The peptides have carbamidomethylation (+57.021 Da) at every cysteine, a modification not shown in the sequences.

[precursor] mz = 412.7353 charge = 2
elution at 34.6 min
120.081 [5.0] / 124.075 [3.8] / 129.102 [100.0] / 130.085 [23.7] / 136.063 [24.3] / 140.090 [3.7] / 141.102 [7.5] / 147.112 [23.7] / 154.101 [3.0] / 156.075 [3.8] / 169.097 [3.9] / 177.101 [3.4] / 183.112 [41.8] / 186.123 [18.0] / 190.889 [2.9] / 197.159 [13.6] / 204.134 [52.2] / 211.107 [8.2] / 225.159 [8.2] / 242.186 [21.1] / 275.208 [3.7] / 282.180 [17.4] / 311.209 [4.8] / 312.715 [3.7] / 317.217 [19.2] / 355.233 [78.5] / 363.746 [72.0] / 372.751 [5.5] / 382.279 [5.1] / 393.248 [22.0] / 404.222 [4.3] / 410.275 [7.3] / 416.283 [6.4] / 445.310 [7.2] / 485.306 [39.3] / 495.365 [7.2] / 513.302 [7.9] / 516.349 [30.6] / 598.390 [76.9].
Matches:
1) KLS(ph)VLGK [0.65]
2) KIS(ph)VLGK [0.35]
Mass alone cannot separate the I and L versions.
Precursor neutral mass: 823.456 Da
Annotated peaks (first sequence):
m/z 129.102: y1-H2O
m/z 130.085: y1-NH3
m/z 147.112: y1
m/z 186.123: y2-H2O
m/z 204.134: y2
m/z 225.159: b2-NH3
m/z 242.186: b2
m/z 311.209: b3-H3PO4
m/z 317.217: y3
m/z 363.746: prec-H3PO4++
m/z 404.222: prec-NH3++
m/z 410.275: b4-H3PO4
m/z 416.283: y4
m/z 485.306: y5-H3PO4
m/z 598.390: y6-H3PO4

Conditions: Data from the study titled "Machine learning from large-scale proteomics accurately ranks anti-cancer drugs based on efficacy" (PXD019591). Derived from Homo sapiens. Recorded for this sample: material: cancer cell line. Digestion protease: trypsin. Recorded on Q Exactive Plus.